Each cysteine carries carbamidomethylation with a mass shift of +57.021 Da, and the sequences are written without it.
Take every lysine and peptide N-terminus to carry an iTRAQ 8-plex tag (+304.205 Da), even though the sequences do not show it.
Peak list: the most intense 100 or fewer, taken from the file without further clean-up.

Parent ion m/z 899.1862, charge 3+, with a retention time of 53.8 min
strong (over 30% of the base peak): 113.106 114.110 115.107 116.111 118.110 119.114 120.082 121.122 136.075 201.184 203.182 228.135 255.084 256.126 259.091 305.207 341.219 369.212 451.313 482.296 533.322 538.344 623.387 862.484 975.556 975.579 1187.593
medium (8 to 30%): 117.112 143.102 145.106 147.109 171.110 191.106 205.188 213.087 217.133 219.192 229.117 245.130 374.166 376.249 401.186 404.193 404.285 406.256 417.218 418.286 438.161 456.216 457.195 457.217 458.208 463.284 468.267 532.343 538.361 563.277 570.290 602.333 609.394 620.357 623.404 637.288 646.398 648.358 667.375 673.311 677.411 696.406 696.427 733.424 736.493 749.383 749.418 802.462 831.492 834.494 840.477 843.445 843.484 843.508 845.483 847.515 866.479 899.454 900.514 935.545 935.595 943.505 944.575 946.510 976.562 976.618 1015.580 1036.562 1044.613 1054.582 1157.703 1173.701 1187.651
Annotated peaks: 113.106 reporter, 114.110 reporter, 115.107 reporter, 116.111 reporter, 117.112 reporter, 118.110 reporter, 119.114 reporter, 121.122 reporter, 406.256 b1, 451.313 y1, 463.284 b2, 623.404 y3, 648.358 b4, 736.493 y4, 749.418 b5, 834.494 a6, 845.483 b6-NH3, 847.515 y5-NH3, 862.484 b6, 935.595 y6, 975.579 b7, 1015.580 y16-H2O²⁺, 1173.701 b9
Possible sequences:
* TGANTLLPTPFETLAQITAK, fairly confident
Mods: only the fixed ones | Molecular formula: C108[13C]14H203N29[15N]2O36 | Theoretical neutral mass: 2694.5417 Da | Mass error: -1.8 ppm | Intensity explained: 26% | Observed mass: 2694.537 Da | Order taken from the database: A3-N4, P8-T9, P10-L14, A15-Q16, T18-A19

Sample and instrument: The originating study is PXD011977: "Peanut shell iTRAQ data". Organism(s): Arachis hypogaea. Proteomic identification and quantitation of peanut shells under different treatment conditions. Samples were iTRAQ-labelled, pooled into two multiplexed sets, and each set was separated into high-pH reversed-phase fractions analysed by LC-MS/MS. Recorded for this sample: run type: fraction series; material: shell; extract: high-pH reversed-phase peptide fraction; itraq channels: mixed treatment conditions. The protein sample was treated with trypsin for digestion. Source instrument: TripleTOF 5600.